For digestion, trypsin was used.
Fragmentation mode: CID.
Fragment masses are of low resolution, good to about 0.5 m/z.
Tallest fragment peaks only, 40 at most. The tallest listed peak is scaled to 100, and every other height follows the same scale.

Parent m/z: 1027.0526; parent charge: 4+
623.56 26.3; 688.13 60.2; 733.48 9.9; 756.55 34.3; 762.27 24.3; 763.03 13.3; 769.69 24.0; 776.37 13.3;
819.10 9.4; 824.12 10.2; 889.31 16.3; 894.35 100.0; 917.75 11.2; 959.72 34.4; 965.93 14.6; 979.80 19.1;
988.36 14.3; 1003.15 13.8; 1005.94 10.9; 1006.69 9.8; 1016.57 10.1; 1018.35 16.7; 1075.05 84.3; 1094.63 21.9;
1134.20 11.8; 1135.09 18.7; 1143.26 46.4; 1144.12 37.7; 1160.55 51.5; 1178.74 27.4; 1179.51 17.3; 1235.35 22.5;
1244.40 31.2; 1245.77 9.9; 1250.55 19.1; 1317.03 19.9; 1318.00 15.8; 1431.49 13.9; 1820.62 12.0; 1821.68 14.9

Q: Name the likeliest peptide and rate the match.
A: (tmt)-QAEAFLNNQEYVLAHTEMPTTLEGAEAAIK(tmt)K(tmt)
Confidence: 0.99

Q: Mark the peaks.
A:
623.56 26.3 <y8^2 or b9^2>; 688.13 60.2 <y9^2 or b10^2>; 733.48 9.9 <y2>; 756.55 34.3 <?>; 762.27 24.3 <?>; 763.03 13.3 <?>; 769.69 24.0 <?>; 776.37 13.3 <b5>;
819.10 9.4 <b12^2>; 824.12 10.2 <y19^3>; 889.31 16.3 <b6>; 894.35 100.0 <y13^2>; 917.75 11.2 <y4>; 959.72 34.4 <y14^2>; 965.93 14.6 <?>; 979.80 19.1 <b15^2>;
988.36 14.3 <?>; 1003.15 13.8 <?>; 1005.94 10.9 <?>; 1006.69 9.8 <?>; 1016.57 10.1 <?>; 1018.35 16.7 <?>; 1075.05 84.3 <y16^2>; 1094.63 21.9 <b17^2>;
1134.20 11.8 <y17-18^2>; 1135.09 18.7 <?>; 1143.26 46.4 <y17^2>; 1144.12 37.7 <?>; 1160.55 51.5 <b18^2>; 1178.74 27.4 <y18^2>; 1179.51 17.3 <?>; 1235.35 22.5 <y19^2>;
1244.40 31.2 <?>; 1245.77 9.9 <y8 or b9>; 1250.55 19.1 <?>; 1317.03 19.9 <?>; 1318.00 15.8 <?>; 1431.49 13.9 <?>; 1820.62 12.0 <?>; 1821.68 14.9 <?>

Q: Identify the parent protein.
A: Spectrin beta chain, non-erythrocytic 1 (Sptbn1, Q62261), residues 1180 to 1210.

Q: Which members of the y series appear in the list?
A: y2, y4, y13, y14, y16, y17, y18 and y19.

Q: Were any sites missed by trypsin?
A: Number missed: 1, directly after K30.

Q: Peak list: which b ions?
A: b5, b6, b12, b15, b17 and b18.